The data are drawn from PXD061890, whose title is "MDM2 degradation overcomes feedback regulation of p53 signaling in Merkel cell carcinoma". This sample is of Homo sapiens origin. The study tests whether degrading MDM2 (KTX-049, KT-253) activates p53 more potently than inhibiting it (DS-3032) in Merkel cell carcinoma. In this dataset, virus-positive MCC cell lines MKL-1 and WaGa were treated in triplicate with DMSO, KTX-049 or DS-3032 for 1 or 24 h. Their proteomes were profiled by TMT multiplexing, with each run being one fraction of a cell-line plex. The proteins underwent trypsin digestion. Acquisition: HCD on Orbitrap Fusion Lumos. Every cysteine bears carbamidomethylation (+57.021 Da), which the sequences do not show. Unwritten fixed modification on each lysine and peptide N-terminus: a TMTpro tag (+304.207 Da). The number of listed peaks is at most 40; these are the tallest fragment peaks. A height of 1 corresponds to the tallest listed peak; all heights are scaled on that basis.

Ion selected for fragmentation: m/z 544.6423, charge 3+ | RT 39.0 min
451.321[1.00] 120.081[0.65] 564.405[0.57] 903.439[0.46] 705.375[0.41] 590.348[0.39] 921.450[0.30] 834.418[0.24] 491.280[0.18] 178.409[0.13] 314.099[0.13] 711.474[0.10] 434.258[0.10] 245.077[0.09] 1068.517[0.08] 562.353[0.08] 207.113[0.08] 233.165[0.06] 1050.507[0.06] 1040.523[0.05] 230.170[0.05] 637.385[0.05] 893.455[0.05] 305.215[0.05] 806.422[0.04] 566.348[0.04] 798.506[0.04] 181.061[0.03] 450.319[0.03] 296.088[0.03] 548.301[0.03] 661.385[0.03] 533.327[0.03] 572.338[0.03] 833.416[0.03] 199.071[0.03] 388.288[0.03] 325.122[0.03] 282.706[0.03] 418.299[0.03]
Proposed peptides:
1. EGVDESFIK (firm, 99%)
Elemental formula: C61[13C]14H120N12[15N]4O23 | Protein's organism: Homo sapiens | Measured neutral mass: 1630.905 Da | Order not fixed by the main ion series: none
Fragment ions: y_1 at 451.321; y_2 at 564.405; y_2++ at 282.706; y_3 at 711.474; y_4 at 798.506; b_1 at 434.258; b_2 at 491.280; b_3 at 590.348; b_4 at 705.375; b_5 at 834.418; b_6 at 921.450; b_7 at 1068.517; b_3-H2O at 572.338; b_6-H2O at 903.439; b_7-H2O at 1050.507; a_3 at 562.353; a_5 at 806.422; a_6 at 893.455; a_7 at 1040.523; internal-DE at 245.077; imm F at 120.081; intact tag at 305.215